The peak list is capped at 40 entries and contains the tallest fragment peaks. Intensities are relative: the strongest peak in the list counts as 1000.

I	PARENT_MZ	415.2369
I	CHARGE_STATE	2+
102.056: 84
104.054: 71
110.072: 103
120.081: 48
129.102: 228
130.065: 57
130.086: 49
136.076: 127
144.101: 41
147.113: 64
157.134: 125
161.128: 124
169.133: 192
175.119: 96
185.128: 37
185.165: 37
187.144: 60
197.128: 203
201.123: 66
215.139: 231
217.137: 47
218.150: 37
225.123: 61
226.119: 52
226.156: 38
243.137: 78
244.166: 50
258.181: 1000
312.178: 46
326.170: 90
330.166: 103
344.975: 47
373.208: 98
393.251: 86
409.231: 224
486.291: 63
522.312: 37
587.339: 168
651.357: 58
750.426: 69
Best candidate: no reliable match
Observed mass: 828.459 Da

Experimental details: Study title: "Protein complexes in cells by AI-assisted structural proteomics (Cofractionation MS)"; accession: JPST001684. Material from Bacillus subtilis subsp. subtilis str. 168 was analysed. Recorded for this sample: strain: 168. Proteolytic enzyme: trypsin. MS/MS acquired on Q Exactive.